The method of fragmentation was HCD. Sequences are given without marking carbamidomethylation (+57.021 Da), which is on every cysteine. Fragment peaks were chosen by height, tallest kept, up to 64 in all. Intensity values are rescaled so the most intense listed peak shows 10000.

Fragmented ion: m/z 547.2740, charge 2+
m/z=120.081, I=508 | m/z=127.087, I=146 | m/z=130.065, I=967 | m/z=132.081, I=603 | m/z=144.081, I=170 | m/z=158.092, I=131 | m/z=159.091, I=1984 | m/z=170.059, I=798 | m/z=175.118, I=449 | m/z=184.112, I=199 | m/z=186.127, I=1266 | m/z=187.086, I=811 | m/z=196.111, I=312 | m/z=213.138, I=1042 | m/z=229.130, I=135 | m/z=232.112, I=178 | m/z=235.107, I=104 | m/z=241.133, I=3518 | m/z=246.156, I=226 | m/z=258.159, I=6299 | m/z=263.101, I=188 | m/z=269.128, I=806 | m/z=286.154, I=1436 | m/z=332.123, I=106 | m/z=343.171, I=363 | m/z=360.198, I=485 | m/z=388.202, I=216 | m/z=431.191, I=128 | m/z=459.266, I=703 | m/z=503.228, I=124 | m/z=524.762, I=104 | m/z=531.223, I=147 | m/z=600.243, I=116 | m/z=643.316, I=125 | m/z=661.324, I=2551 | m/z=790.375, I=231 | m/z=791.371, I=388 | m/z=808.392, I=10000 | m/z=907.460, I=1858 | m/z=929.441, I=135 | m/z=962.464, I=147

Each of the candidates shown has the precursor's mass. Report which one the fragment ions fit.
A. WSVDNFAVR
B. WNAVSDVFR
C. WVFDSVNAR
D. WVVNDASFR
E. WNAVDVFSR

Option C: WVFDSVNAR. Matched ions (b and y): 2 for A, 2 for B, 8 for C, 4 for D and 2 for E.

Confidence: 99%
Interpreted peaks: imm(F) = 120.081, y1-NH3 = 158.092, imm(W) = 159.091, y1 = 175.118, y2-NH3 = 229.130, internal FD-CO = 235.107, y2 = 246.156, a2 = 258.159, internal FD = 263.101, b2 = 286.154, y3-NH3 = 343.171, y3 = 360.198, y4 = 459.266, y6-H2O = 643.316, y6 = 661.324, y7-H2O = 790.375, y7-NH3 = 791.371, y7 = 808.392, y8 = 907.460